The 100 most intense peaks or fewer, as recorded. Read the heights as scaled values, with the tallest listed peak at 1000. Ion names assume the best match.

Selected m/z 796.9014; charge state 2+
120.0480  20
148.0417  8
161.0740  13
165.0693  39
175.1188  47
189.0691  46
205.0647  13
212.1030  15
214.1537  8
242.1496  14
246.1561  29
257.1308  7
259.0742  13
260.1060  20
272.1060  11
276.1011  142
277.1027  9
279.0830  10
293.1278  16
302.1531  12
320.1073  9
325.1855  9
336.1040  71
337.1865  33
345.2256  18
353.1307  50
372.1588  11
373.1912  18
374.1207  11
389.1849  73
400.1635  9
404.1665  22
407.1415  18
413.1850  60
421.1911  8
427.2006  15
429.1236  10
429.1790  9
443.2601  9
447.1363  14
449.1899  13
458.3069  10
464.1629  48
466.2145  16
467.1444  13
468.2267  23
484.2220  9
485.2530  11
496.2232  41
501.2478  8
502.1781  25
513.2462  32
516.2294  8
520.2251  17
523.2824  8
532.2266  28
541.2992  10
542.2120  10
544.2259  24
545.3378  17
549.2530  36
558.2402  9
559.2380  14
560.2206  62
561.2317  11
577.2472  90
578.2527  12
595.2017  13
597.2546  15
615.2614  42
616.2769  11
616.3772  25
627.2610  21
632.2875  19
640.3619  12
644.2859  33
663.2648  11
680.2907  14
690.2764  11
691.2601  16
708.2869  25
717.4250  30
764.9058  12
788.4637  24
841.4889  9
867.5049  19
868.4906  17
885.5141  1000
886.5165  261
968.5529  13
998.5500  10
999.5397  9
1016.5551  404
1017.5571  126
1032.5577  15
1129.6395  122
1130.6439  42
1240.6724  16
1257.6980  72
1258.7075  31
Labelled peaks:
175.1188	y1
246.1561	y2
345.2256	y3
458.3069	y4
545.3378	y5
616.3772	y6
717.4250	y7
788.4637	y8
885.5141	y9
443.2601	y9(2+)
1016.5551	y10
1129.6395	y11
1257.6980	y12
189.0691	b2
336.1040	b3
464.1629	b4
577.2472	b5
708.2869	b6
867.5049	y9-18
868.4906	y9-17
998.5500	y10-18
1240.6724	y12-17
272.1060	b3-64
400.1635	b4-64
447.1363	b4-17
513.2462	b5-64
559.2380	b5-18
560.2206	b5-17
644.2859	b6-64
690.2764	b6-18
691.2601	b6-17
161.0740	a2
549.2530	a5
680.2907	a6
764.9058	precursor-64(2+)
214.1537	int. QL-28
242.1496	int. QL
276.1011	int. M[+15.9949]Q
279.0830	int. MM[+15.9949]
373.1912	int. QLM
389.1849	int. M[+15.9949]QL
407.1415	int. MM[+15.9949]Q
520.2251	int. MM[+15.9949]QL
541.2992	int. PATASL
277.1027	int. M[+15.9949]Q 13C
578.2527	b5 13C
886.5165	y9 13C
1017.5571	y10 13C
1130.6439	y11 13C
1258.7075	y12 13C
Call: GMM[+15.9949]QLMPATASLVAR, 80% or GM[+15.9949]MQLMPATASLVAR, 20%
The peaks do not settle the modification site.
Species: Caulobacter vibrioides
Measured neutral mass: 1591.788 Da

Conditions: The sample analysed here came from Caulobacter vibrioides. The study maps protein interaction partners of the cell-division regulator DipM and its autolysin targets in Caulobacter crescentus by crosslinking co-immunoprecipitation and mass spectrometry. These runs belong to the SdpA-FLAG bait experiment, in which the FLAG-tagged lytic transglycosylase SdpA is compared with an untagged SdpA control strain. Protease: trypsin. The mass spectrometer used was Q Exactive Plus, with HCD as the fragmentation method.